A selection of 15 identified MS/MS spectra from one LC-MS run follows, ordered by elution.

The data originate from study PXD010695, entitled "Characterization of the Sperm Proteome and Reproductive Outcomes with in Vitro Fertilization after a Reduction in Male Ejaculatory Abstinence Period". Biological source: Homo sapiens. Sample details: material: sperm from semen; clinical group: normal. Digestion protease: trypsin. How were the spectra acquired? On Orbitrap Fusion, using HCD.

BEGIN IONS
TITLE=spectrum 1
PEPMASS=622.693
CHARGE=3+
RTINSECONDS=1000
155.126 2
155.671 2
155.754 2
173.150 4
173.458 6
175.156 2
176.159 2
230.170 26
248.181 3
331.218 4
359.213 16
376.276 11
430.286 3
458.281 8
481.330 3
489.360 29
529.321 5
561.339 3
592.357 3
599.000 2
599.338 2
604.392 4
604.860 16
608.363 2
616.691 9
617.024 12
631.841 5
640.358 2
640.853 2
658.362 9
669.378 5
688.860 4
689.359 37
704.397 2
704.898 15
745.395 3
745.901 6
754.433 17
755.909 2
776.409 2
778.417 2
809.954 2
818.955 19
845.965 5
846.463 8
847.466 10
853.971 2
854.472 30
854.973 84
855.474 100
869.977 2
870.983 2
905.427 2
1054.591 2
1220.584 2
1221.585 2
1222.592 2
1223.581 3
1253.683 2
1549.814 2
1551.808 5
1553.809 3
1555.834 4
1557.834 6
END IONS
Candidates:
#1 (tmt)-EVAESC(cam)K(tmt)DIK(tmt) (99%)
PTMs: a TMT 6/10/11-plex tag on the N-terminus, carbamidomethylation on C6, a TMT 6/10/11-plex tag on K7 and a TMT 6/10/11-plex tag on K10
Molecular formula: C72[13C]12H143N16[15N]3O25S
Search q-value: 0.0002
Precursor neutral mass: 1865.057 Da
Annotation: 230.170 [cleaved tag]; 331.218 [a1]; 359.213 [b1]; 376.276 [y1]; 430.286 [a2]; 458.281 [b2]; 481.330 [y4^2]; 489.360 [y2]; 529.321 [b3]; 561.339 [y5^2]; 604.392 [y3]; 604.860 [y6^2]; 616.691 [precursor-H2O^3]; 617.024 [precursor-NH3^3]; 631.841 [b7^2]; 640.358 [b4-H2O]; 658.362 [b4]; 669.378 [y7^2]; 689.359 [b8^2]; 704.898 [y8^2]; 745.395 [b5]; 745.901 [b9^2]; 754.433 [y9^2]; 905.427 [b6]

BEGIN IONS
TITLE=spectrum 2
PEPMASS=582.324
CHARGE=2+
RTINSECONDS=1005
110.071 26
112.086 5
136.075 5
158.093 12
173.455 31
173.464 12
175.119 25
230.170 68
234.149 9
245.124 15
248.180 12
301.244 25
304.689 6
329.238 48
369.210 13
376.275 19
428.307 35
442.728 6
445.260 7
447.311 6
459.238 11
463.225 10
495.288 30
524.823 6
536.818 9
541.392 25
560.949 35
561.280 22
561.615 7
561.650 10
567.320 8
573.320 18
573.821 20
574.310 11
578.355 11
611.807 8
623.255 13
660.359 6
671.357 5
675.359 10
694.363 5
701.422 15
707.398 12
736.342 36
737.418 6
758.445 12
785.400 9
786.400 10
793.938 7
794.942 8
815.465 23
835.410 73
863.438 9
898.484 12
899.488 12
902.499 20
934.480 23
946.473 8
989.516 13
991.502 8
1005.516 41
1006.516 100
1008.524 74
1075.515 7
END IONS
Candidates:
#1 (tmt)-VVLC(cam)GGSSR (99%)
PTMs: a TMT 6/10/11-plex tag on the N-terminus and carbamidomethylation on C4
Molecular formula: C45[13C]4H87N14[15N]O15S
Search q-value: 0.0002
Precursor neutral mass: 1162.633 Da
Annotation: 112.086 [imm. R-NH3]; 158.093 [y1-NH3]; 175.119 [y1]; 230.170 [cleaved tag]; 245.124 [y2-NH3]; 301.244 [a1]; 329.238 [b1]; 428.307 [b2]; 463.225 [y5]; 541.392 [b3]; 573.320 [precursor-H2O^2]; 573.821 [precursor-H2O^2+i]; 623.255 [y6]; 701.422 [b4]; 736.342 [y7]; 758.445 [b5]; 815.465 [b6]; 835.410 [y8]; 902.499 [b7]
Another precursor seems to contribute: (tmt)-NTPENLHEMAK(tmt) (3+), giving 376.275 [y1]; 445.260 [b2]; 447.311 [y2]; 578.355 [y3]; 671.357 [b4]; 707.398 [y4]; 785.400 [b5]; 898.484 [b6]

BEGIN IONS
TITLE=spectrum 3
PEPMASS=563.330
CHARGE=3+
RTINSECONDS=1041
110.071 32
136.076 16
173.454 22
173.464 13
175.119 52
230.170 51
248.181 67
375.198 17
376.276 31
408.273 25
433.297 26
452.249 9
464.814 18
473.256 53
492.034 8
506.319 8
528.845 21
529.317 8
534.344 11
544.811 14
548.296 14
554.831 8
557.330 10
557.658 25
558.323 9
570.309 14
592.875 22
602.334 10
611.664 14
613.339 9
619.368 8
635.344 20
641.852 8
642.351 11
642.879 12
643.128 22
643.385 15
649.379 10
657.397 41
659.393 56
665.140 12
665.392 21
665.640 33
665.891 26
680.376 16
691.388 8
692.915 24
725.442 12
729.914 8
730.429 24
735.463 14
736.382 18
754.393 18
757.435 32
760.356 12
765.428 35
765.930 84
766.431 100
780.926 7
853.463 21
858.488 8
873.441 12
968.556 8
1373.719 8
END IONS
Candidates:
#1 (tmt)-VK(tmt)ELQQEAER (99%)
PTMs: a TMT 6/10/11-plex tag on the N-terminus and a TMT 6/10/11-plex tag on K2
Molecular formula: C67[13C]8H128N18[15N]2O23
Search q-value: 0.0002
Precursor neutral mass: 1686.968 Da
Annotation: 175.119 [y1]; 230.170 [cleaved tag]; 375.198 [y3]; 408.273 [b3^2]; 464.814 [b4^2]; 528.845 [b5^2]; 557.330 [precursor-H2O^3]; 557.658 [precursor-NH3^3]; 592.875 [b6^2]; 657.397 [b7^2]; 680.376 [y9^2]; 692.915 [b8^2]; 757.435 [b9^2]; 760.356 [y6]; 873.441 [y7]

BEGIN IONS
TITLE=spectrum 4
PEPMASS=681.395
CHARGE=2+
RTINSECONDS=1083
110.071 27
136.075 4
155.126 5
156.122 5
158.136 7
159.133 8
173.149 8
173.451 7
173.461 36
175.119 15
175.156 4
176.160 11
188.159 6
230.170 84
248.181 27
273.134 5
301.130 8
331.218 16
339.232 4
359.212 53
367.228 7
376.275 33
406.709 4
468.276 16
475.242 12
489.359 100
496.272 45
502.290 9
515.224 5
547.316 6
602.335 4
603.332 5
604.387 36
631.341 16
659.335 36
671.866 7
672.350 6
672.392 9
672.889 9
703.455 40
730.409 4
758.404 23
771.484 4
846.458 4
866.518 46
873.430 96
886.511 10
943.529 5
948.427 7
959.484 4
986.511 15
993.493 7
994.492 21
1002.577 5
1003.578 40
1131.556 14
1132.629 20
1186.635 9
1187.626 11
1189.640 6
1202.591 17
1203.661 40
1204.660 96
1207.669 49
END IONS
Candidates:
#1 (tmt)-EHYVDLK(tmt) (99%)
PTMs: a TMT 6/10/11-plex tag on the N-terminus and a TMT 6/10/11-plex tag on K7
Molecular formula: C57[13C]8H102N12[15N]2O17
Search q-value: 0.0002
Precursor neutral mass: 1360.775 Da
Annotation: 110.071 [imm. H]; 136.075 [imm. Y]; 230.170 [cleaved tag]; 273.134 [int HY-CO]; 301.130 [int HY]; 331.218 [a1]; 359.212 [b1]; 376.275 [y1]; 468.276 [a2]; 489.359 [y2]; 496.272 [b2]; 502.290 [y6^2]; 515.224 [int HYVD]; 604.387 [y3]; 631.341 [a3]; 659.335 [b3]; 672.392 [precursor-H2O^2]; 672.889 [precursor-H2O^2+i]; 703.455 [y4]; 730.409 [a4]; 758.404 [b4]; 866.518 [y5]; 873.430 [b5]; 986.511 [b6]; 1003.578 [y6]

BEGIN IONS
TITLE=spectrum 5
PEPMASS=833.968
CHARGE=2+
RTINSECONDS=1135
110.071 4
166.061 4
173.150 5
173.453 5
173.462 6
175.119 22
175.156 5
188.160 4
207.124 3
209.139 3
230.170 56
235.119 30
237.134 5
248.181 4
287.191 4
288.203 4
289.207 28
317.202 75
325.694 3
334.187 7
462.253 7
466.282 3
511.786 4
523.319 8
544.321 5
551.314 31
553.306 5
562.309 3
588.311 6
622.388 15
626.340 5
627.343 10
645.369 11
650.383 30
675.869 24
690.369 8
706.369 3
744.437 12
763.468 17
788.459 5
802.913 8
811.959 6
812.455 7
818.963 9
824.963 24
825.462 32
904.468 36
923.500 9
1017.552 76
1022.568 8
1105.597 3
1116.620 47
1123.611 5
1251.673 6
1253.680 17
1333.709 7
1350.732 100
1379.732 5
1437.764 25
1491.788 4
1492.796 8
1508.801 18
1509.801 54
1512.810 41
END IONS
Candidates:
#1 (tmt)-SPHVLC(cam)VTQQLR (99%)
PTMs: a TMT 6/10/11-plex tag on the N-terminus and carbamidomethylation on C6
Molecular formula: C69[13C]4H124N21[15N]O20S
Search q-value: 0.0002
Precursor neutral mass: 1665.921 Da
Annotation: 110.071 [imm. H]; 175.119 [y1]; 207.124 [int PH-CO]; 209.139 [int HV-CO]; 230.170 [cleaved tag]; 235.119 [int PH]; 237.134 [int HV]; 288.203 [y2]; 289.207 [a1]; 317.202 [b1]; 334.187 [int PHV]; 462.253 [b6^2]; 511.786 [b7^2]; 523.319 [a3]; 544.321 [y4]; 551.314 [b3]; 553.306 [b8-H2O^2]; 562.309 [b8^2]; 622.388 [a4]; 626.340 [b9^2]; 627.343 [y10^2]; 645.369 [y5]; 650.383 [b4]; 675.869 [y11^2]; 690.369 [b10^2]; 706.369 [int PHVLC(cam)V]; 744.437 [y6]; 763.468 [b5]; 824.963 [precursor-H2O^2]; 825.462 [precursor-NH3^2]; 904.468 [y7]; 923.500 [b6]; 1017.552 [y8]; 1022.568 [b7]; 1105.597 [b8-H2O]; 1116.620 [y9]; 1123.611 [b8]; 1251.673 [b9]; 1253.680 [y10]; 1333.709 [y11-NH3]; 1350.732 [y11]; 1379.732 [b10]

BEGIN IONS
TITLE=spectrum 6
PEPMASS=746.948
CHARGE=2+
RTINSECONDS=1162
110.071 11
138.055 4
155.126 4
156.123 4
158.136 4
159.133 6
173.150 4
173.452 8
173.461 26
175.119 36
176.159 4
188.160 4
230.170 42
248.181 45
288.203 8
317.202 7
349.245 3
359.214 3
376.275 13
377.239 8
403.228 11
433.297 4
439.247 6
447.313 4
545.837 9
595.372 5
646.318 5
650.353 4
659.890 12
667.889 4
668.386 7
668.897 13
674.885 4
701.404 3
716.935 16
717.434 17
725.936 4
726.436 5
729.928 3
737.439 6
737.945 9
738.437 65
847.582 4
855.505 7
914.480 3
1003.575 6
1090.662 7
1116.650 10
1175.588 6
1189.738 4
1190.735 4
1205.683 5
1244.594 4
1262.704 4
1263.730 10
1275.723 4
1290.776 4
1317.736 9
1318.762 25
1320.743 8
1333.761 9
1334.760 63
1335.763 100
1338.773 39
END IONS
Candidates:
#1 (tmt)-FLK(tmt)NEVER (99%)
PTMs: a TMT 6/10/11-plex tag on the N-terminus and a TMT 6/10/11-plex tag on K3
Molecular formula: C62[13C]8H115N15[15N]2O18
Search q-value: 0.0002
Precursor neutral mass: 1491.881 Da
Annotation: 175.119 [y1]; 230.170 [cleaved tag]; 349.245 [a1]; 377.239 [b1]; 403.228 [y3]; 545.837 [b5^2]; 595.372 [b6^2]; 646.318 [y5]; 659.890 [b7^2]; 737.945 [precursor-H2O^2]; 738.437 [precursor-NH3^2]; 847.582 [b3]; 1003.575 [y6]; 1090.662 [b5]; 1116.650 [y7]; 1189.738 [b6]; 1190.735 [b6+i]; 1290.776 [a7]; 1318.762 [b7]

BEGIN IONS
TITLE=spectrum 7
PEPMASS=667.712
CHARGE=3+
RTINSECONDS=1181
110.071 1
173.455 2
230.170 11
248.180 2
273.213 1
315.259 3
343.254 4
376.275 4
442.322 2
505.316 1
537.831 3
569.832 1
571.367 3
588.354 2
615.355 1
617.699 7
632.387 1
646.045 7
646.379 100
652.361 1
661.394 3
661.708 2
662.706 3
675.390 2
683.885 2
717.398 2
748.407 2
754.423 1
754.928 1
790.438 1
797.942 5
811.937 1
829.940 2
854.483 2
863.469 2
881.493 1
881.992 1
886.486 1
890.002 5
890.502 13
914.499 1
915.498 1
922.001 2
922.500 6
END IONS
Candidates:
#1 (tmt)-IVEYEK(tmt)EM(ox)EK(tmt) (90%)
PTMs: a TMT 6/10/11-plex tag on the N-terminus, a TMT 6/10/11-plex tag on K6, oxidation on M8 and a TMT 6/10/11-plex tag on K10
Molecular formula: C81[13C]12H152N15[15N]3O27S
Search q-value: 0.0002
Precursor neutral mass: 2000.114 Da
Annotation: 230.170 [cleaved tag]; 315.259 [a1]; 343.254 [b1]; 376.275 [y1]; 442.322 [b2]; 505.316 [y2]; 537.831 [y5-CH4SO^2]; 569.832 [y5^2]; 571.367 [b3]; 588.354 [y3-CH4SO]; 646.379 [precursor-CH4SO^3]; 652.361 [y3]; 661.708 [precursor-H2O^3]; 675.390 [b7^2]; 717.398 [y4-CH4SO]; 797.942 [y9-CH4SO^2]; 829.940 [y9^2]; 863.469 [b5]

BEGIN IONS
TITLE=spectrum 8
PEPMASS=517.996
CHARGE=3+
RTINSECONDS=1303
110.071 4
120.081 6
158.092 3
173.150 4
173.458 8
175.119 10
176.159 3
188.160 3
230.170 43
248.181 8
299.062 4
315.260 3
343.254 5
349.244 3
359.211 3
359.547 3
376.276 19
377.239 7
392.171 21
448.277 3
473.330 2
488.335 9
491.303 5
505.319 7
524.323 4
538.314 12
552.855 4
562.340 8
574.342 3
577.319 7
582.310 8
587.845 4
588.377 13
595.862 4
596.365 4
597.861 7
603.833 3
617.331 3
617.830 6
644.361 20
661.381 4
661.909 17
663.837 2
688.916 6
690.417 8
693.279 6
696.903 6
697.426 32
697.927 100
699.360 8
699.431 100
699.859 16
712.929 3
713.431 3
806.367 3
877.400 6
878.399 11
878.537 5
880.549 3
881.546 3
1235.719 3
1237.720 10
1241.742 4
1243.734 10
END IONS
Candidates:
#1 (tmt)-FAELK(tmt)EK(tmt) (90%)
PTMs: a TMT 6/10/11-plex tag on the N-terminus, a TMT 6/10/11-plex tag on K5 and a TMT 6/10/11-plex tag on K7
Molecular formula: C64[13C]12H125N12[15N]3O18
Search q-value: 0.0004
Precursor neutral mass: 1550.966 Da
Annotation: 120.081 [imm. F]; 230.170 [cleaved tag]; 349.244 [a1]; 376.276 [y1]; 377.239 [b1]; 448.277 [b2]; 488.335 [y4^2]; 505.319 [y2]; 552.855 [y5^2]; 577.319 [b3]; 588.377 [y6^2]

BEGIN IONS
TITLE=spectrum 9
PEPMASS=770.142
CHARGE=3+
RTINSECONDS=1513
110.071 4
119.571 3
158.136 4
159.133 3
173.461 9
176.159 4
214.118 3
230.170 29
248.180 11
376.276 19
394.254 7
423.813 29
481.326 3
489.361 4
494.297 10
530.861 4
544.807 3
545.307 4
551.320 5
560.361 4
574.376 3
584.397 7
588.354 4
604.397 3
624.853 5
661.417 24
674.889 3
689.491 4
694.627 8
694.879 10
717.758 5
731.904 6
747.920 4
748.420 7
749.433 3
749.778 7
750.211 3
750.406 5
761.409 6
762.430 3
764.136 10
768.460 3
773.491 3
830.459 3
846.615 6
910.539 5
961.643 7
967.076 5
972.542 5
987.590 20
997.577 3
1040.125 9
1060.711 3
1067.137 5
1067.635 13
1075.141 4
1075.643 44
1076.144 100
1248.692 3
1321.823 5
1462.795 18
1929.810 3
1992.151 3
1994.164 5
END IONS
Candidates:
#1 (tmt)-GK(tmt)EVDNFVDK(tmt)LK(tmt) (99%)
PTMs: a TMT 6/10/11-plex tag on the N-terminus, a TMT 6/10/11-plex tag on K2, a TMT 6/10/11-plex tag on K10 and a TMT 6/10/11-plex tag on K12
Molecular formula: C94[13C]16H182N20[15N]4O28
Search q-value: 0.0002
Precursor neutral mass: 2307.404 Da
Annotation: 230.170 [cleaved tag]; 376.276 [y1]; 423.813 [y3^2]; 481.326 [y4^2]; 489.361 [y2]; 494.297 [b5^2]; 530.861 [y5^2]; 551.320 [b6^2]; 604.397 [y6^2]; 624.853 [b7^2]; 661.417 [y7^2]; 731.904 [b9^2]; 764.136 [precursor-H2O^3]; 768.460 [y9^2]; 773.491 [b3]; 846.615 [y3]; 910.539 [b10^2]; 961.643 [y4]; 967.076 [b11^2]; 987.590 [b5]; 1060.711 [y5]; 1248.692 [b7]; 1321.823 [y7]; 1462.795 [b9]

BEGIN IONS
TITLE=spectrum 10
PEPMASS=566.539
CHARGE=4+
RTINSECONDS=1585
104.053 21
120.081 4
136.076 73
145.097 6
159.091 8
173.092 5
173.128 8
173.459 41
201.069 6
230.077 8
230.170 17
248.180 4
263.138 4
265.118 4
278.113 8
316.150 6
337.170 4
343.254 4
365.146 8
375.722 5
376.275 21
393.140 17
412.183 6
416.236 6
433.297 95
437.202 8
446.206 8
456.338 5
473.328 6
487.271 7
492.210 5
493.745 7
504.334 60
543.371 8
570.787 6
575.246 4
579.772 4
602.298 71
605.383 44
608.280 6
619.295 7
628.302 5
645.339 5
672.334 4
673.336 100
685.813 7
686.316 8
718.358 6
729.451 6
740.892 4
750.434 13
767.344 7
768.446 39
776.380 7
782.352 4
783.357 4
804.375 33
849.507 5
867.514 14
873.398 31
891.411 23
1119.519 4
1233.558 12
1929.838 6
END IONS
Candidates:
#1 (tmt)-GEADAMSLDGGYVYTAGK(tmt) (99%)
PTMs: a TMT 6/10/11-plex tag on the N-terminus and a TMT 6/10/11-plex tag on K18
Molecular formula: C93[13C]8H157N21[15N]2O33S
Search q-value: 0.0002
Precursor neutral mass: 2262.127 Da
Annotation: 104.053 [imm. M]; 136.076 [imm. Y]; 145.097 [int TA-CO]; 173.092 [int TA]; 230.077 [int DGG]; 230.170 [cleaved tag]; 263.138 [int YV]; 265.118 [int YT]; 278.113 [int GGY]; 316.150 [int SLD]; 375.722 [y5-H2O^2]; 376.275 [y1]; 393.140 [int DGGY]; 416.236 [b2]; 433.297 [y2]; 487.271 [b3]; 504.334 [y3]; 602.298 [b4]; 605.383 [y4]; 645.339 [a5]; 673.336 [b5]; 750.434 [y5-H2O]; 768.446 [y5]; 776.380 [a6]; 804.375 [b6]; 849.507 [y6-H2O]; 867.514 [y6]; 873.398 [b7-H2O]; 891.411 [b7]; 1119.519 [b9]; 1233.558 [b11]

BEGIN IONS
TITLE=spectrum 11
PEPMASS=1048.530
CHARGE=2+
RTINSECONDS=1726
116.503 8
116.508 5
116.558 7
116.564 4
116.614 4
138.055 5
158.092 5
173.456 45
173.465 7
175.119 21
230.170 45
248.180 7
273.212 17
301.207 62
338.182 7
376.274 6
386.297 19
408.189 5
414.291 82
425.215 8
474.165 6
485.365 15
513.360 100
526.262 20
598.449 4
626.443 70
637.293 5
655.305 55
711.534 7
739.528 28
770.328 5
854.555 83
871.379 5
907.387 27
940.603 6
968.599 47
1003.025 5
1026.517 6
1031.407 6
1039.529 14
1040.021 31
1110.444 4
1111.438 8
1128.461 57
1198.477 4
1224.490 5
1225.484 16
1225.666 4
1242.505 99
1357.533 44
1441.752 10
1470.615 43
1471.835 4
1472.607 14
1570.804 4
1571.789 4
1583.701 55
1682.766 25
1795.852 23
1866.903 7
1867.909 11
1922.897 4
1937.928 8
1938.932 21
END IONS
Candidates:
#1 (tmt)-ALVLLDNPC(cam)TDETSYR (99%)
PTMs: a TMT 6/10/11-plex tag on the N-terminus and carbamidomethylation on C9
Molecular formula: C87[13C]4H147N22[15N]O31S
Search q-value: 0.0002
Precursor neutral mass: 2095.045 Da
Annotation: 158.092 [y1-NH3]; 175.119 [y1]; 230.170 [cleaved tag]; 273.212 [a1]; 301.207 [b1]; 338.182 [y2]; 386.297 [a2]; 408.189 [y3-NH3]; 414.291 [b2]; 425.215 [y3]; 474.165 [int PC(cam)TD]; 485.365 [a3]; 513.360 [b3]; 526.262 [y4]; 598.449 [a4]; 626.443 [b4]; 637.293 [y5-H2O]; 655.305 [y5]; 711.534 [a5]; 739.528 [b5]; 770.328 [y6]; 854.555 [b6]; 871.379 [y7]; 940.603 [a7]; 968.599 [b7]; 1031.407 [y8]; 1039.529 [precursor-H2O^2]; 1040.021 [precursor-NH3^2]; 1110.444 [y9-H2O]; 1111.438 [y9-NH3]; 1128.461 [y9]; 1224.490 [y10-H2O]; 1225.484 [y10-NH3]; 1242.505 [y10]; 1357.533 [y11]; 1441.752 [b11]; 1470.615 [y12]; 1570.804 [b12]; 1583.701 [y13]; 1682.766 [y14]; 1795.852 [y15]

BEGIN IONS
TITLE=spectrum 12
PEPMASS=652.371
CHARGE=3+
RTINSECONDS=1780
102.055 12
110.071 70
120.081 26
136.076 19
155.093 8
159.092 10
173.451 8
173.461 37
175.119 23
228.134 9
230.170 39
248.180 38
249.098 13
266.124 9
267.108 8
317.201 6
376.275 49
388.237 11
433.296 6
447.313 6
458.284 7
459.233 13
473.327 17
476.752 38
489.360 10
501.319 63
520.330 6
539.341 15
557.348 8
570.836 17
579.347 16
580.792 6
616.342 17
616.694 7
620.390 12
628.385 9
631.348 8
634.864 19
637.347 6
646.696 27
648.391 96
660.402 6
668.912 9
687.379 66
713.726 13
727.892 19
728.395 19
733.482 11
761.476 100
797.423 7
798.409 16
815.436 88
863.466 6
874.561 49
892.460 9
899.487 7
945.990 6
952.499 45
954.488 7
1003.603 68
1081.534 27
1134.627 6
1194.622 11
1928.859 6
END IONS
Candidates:
#1 (tmt)-SALFLLEHQADINVR (99%)
PTMs: a TMT 6/10/11-plex tag on the N-terminus
Molecular formula: C85[13C]4H144N23[15N]O25
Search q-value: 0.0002
Precursor neutral mass: 1954.091 Da
Annotation: 102.055 [imm. E]; 110.071 [imm. H]; 120.081 [imm. F]; 175.119 [y1]; 228.134 [int IN]; 230.170 [cleaved tag]; 249.098 [int EH-H2O]; 266.124 [int HQ]; 267.108 [int EH]; 317.201 [b1]; 388.237 [b2]; 473.327 [a3]; 476.752 [y8^2]; 501.319 [b3]; 570.836 [b8^2]; 616.342 [y5]; 634.864 [b9^2]; 646.696 [precursor-NH3^3]; 648.391 [b4]; 687.379 [y6]; 727.892 [b11^2]; 728.395 [b11^2+i]; 733.482 [a5]; 761.476 [b5]; 797.423 [y7-H2O]; 798.409 [y7-NH3]; 815.436 [y7]; 874.561 [b6]; 952.499 [y8]; 1003.603 [b7]; 1081.534 [y9]; 1194.622 [y10]

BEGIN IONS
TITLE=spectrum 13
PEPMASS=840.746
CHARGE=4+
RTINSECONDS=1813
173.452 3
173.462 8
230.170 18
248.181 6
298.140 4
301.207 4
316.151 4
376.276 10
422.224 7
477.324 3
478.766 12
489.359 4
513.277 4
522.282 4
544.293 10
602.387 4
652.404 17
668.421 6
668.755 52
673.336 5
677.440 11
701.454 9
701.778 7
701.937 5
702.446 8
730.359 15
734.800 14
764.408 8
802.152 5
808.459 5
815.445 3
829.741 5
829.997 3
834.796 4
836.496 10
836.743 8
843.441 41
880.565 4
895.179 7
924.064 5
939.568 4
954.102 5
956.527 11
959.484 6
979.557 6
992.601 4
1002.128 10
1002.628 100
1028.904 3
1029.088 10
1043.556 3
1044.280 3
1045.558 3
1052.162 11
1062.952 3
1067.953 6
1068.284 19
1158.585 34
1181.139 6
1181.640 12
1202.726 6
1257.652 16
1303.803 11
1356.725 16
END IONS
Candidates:
#1 (tmt)-AQDEGLLSDVVPFK(tmt)VPGK(tmt)DTVTK(tmt) (99%)
PTMs: a TMT 6/10/11-plex tag on the N-terminus, a TMT 6/10/11-plex tag on K14, a TMT 6/10/11-plex tag on K18 and a TMT 6/10/11-plex tag on K23
Molecular formula: C141[13C]16H259N31[15N]4O44
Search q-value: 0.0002
Precursor neutral mass: 3358.955 Da
Annotation: 230.170 [cleaved tag]; 298.140 [int LSD-H2O]; 301.207 [b1]; 316.151 [int LSD]; 376.276 [y1]; 477.324 [y2]; 544.293 [b3]; 602.387 [int PFK(tmt)]; 652.404 [y8^2]; 668.755 [y12^3]; 673.336 [b4]; 677.440 [y4]; 701.454 [int VPFK(tmt)]; 701.778 [y13^3]; 701.937 [y9^2]; 702.446 [y9^2+i]; 730.359 [b5]; 734.800 [y14^3]; 802.152 [y16^3]; 815.445 [a6]; 836.496 [precursor-NH3^4]; 836.743 [precursor-NH3^4+i]; 843.441 [b6]; 880.565 [y10^2]; 895.179 [b19^3]; 939.568 [y20^3]; 954.102 [y11^2]; 956.527 [b7]; 979.557 [b14^2]; 1002.628 [y12^2]; 1029.088 [b15^2]; 1043.556 [b8]; 1052.162 [y13^2]; 1158.585 [b9]; 1202.726 [y16^2]; 1257.652 [b10]; 1303.803 [y8]; 1356.725 [b11]

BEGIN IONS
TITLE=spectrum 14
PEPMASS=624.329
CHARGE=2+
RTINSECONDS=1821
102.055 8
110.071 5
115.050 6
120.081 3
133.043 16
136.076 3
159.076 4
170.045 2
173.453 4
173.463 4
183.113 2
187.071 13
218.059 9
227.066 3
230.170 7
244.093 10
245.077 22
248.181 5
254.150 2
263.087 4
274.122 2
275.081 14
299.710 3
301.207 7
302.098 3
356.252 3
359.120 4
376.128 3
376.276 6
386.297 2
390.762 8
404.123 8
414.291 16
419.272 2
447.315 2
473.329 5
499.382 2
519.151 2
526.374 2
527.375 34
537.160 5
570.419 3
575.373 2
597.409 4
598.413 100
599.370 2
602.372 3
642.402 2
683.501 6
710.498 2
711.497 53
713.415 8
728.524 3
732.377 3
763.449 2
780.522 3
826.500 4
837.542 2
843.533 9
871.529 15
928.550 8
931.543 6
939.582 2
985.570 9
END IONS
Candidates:
#1 (tmt)-ALLALC(cam)GGED (99%)
PTMs: a TMT 6/10/11-plex tag on the N-terminus and carbamidomethylation on C6
Molecular formula: C50[13C]4H91N12[15N]O18S
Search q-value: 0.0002
Precursor neutral mass: 1246.643 Da
Annotation: 102.055 [imm. E]; 115.050 [int GG]; 133.043 [imm. C(cam)]; 159.076 [int GE-CO]; 187.071 [int GE]; 218.059 [int C(cam)G]; 230.170 [cleaved tag]; 244.093 [int GGE]; 245.077 [y2-H2O]; 263.087 [y2]; 274.122 [int LC(cam)]; 275.081 [int C(cam)GG]; 301.207 [b1]; 302.098 [y3-H2O]; 359.120 [y4-H2O]; 386.297 [a2]; 404.123 [int C(cam)GGE]; 414.291 [b2]; 499.382 [a3]; 519.151 [y5-H2O]; 527.375 [b3]; 537.160 [y5]; 570.419 [a4]; 598.413 [b4]; 683.501 [a5]; 711.497 [b5]; 843.533 [a6]; 871.529 [b6]; 928.550 [b7]; 985.570 [b8]

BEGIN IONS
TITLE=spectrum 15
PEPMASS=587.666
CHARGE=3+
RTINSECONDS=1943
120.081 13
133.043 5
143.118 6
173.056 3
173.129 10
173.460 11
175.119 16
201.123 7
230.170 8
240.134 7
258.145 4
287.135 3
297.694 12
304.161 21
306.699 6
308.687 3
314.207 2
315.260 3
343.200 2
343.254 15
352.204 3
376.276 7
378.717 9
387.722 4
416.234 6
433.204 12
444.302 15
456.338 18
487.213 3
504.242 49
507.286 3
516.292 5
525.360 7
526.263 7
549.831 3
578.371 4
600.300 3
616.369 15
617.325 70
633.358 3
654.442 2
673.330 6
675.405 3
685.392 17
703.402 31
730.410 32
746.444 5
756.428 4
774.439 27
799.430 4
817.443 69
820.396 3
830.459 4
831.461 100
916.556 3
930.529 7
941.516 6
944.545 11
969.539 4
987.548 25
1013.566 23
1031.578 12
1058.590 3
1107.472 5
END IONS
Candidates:
#1 (tmt)-IIC(cam)SAGLSLLAEER (99%)
PTMs: a TMT 6/10/11-plex tag on the N-terminus and carbamidomethylation on C3
Molecular formula: C73[13C]4H134N19[15N]O24S
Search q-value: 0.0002
Precursor neutral mass: 1759.976 Da
Annotation: 133.043 [imm. C(cam)]; 173.129 [int LS-CO]; 175.119 [y1]; 201.123 [int LS]; 230.170 [cleaved tag]; 240.134 [int GLS-H2O]; 258.145 [int GLS]; 287.135 [y2-NH3]; 304.161 [y2]; 314.207 [int LSL]; 315.260 [a1]; 343.254 [b1]; 433.204 [y3]; 456.338 [b2]; 487.213 [y4-NH3]; 504.242 [y4]; 600.300 [y5-NH3]; 616.369 [b3]; 617.325 [y5]; 675.405 [a4]; 685.392 [b4-H2O]; 703.402 [b4]; 730.410 [y6]; 746.444 [a5]; 756.428 [b5-H2O]; 774.439 [b5]; 799.430 [y7-H2O]; 817.443 [y7]; 831.461 [b6]; 916.556 [a7]; 930.529 [y8]; 944.545 [b7]; 969.539 [y9-H2O]; 987.548 [y9]; 1013.566 [b8-H2O]; 1031.578 [b8]; 1058.590 [y10]